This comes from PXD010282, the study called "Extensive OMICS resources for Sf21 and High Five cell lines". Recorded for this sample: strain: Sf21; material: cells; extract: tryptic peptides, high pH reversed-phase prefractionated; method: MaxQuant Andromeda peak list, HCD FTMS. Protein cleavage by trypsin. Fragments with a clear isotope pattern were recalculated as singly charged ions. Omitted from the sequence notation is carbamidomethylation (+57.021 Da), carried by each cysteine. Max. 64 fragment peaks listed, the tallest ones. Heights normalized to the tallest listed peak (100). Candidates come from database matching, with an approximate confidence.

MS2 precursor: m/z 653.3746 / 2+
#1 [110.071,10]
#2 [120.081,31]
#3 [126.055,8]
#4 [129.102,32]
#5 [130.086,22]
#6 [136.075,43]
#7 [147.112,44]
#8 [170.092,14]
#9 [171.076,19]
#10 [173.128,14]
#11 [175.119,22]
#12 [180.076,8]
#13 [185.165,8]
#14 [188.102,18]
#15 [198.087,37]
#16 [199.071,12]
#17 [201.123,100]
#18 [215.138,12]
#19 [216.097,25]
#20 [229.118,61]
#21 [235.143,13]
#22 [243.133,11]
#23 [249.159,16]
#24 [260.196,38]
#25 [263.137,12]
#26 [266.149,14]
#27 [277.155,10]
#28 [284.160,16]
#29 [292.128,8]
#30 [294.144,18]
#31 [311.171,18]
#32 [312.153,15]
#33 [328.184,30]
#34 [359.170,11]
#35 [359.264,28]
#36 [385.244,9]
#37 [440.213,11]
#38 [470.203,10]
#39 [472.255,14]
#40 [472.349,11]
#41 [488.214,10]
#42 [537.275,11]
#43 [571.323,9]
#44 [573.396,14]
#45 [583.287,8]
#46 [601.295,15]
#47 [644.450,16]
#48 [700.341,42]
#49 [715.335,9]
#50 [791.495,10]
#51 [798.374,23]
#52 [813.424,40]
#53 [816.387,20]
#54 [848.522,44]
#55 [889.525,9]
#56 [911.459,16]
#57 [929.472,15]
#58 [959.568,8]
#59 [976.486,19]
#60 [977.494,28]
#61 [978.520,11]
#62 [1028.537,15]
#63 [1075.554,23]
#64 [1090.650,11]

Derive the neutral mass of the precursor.
M = (m/z − 1.00728) × 2 = 1304.735 Da.

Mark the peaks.
120.081 imm. F; 129.102 y1-H2O; 130.086 y1-NH3; 147.112 y1; 188.102 a2; 198.087 b2-H2O; 199.071 b2-NH3; 216.097 b2; 260.196 y2; 311.171 b3-H2O; 312.153 b3-NH3; 359.264 y3; 385.244 internal-ATIV; 440.213 b4-H2O; 472.349 y4; 573.396 y5; 715.335 b7-H2O; 791.495 y7; 816.387 b8-H2O; 848.522 y8; 929.472 b9-H2O; 1028.537 b10-H2O; 1090.650 y10

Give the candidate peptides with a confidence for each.
QSIEGFATIVLK
Reliability: 99%
Other possibilities: none